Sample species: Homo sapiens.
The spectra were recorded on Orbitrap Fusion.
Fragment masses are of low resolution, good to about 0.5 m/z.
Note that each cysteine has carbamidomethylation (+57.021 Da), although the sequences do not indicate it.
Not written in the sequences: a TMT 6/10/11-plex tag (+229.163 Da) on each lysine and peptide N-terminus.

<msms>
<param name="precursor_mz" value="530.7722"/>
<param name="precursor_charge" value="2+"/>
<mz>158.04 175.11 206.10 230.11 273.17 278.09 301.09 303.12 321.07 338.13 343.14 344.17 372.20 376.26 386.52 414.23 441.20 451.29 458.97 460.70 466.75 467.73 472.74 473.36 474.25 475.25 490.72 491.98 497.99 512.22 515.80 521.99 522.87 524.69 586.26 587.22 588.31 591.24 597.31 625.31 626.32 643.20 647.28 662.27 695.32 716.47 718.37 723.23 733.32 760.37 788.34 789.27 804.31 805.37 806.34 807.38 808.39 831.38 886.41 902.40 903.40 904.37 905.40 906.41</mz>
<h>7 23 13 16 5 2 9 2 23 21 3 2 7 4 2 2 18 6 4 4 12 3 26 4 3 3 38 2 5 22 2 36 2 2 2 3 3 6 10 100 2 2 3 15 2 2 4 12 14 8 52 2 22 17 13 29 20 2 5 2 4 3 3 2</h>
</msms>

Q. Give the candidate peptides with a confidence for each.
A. AAS[Phospho]AIYR - 99%

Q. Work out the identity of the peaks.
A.
625.31	b5-H3PO4
788.34	b6-H3PO4
521.99	parent-H2O^2+
321.07	y2-NH3
175.11	y1
512.22	b4-H3PO4
338.13	y2
441.20	b3-H3PO4
662.27	y6-H3PO4
723.23	b5
301.09	b1
760.37	y6
158.04	y1-NH3
372.20	b2
591.24	y5-H3PO4
451.29	y3
886.41	b6
273.17	a1
789.27	b6-H3PO4 isotope
626.32	b5-H3PO4 isotope

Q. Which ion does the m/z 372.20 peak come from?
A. m/z 372.20 is due to b2, that is, the first 2 residues (AA), charge 1+.